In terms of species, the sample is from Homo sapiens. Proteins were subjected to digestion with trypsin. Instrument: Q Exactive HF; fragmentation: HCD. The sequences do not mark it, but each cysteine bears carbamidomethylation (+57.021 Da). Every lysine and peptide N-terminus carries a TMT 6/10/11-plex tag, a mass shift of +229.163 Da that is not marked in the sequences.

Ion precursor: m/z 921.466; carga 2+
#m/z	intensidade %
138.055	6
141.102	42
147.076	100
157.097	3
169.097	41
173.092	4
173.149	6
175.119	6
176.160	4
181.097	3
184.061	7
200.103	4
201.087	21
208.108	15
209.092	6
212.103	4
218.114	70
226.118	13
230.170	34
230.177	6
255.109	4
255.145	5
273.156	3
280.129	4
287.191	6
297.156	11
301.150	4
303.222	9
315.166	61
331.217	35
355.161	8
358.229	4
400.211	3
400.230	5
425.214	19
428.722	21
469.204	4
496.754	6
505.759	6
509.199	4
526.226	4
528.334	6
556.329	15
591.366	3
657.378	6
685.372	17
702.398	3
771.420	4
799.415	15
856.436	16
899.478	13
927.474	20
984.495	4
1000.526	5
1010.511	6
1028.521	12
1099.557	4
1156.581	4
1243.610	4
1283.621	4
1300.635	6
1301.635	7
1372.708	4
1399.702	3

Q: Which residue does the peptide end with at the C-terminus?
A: It is glutamine (Q).

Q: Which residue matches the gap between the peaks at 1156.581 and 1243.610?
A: Spacing 87.029 -> serine (S), residue mass 87.032.

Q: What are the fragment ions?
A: 147.076: y1, 218.114: y2, 315.166: y3, 141.102: int PA-CO, 169.097: int PA, 331.217: b1, 230.170: cleaved tag, 201.087: y2-NH3, 927.474: b7, 425.214: y4-H2O, 685.372: b4, 856.436: b6, 556.329: b3, 799.415: b5, 899.478: a7, 226.118: int PQ, 1028.521: b8, 297.156: y3-H2O, 303.222: a1, 355.161: int PQE, 1301.635: b12 isotope, 1010.511: b8-H2O, 1300.635: b12, 657.378: a4, 528.334: a3, 1000.526: a8, 1099.557: b9, 1243.610: b11, 1156.581: b10, 469.204: int PQEN, 200.103: y2-H2O, 173.092: int AT, 301.150: int GATA, 771.420: a5, 526.226: int PQENG, 1399.702: b13, 157.097: int GV

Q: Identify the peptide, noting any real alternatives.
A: TPQENGATAGSGVQPAQ (prob. 0.99)

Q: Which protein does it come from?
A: 1-acyl-sn-glycerol-3-phosphate acyltransferase beta (AGPAT2, O15120), residues 262 to 278.

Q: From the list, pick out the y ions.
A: y1, y2 and y3.

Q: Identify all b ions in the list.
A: b1, b3, b4, b5, b6, b7, b8, b9, b10, b11, b12 and b13.

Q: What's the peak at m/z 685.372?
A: m/z 685.372: b4, the first 4 residues (TPQE), charge 1+.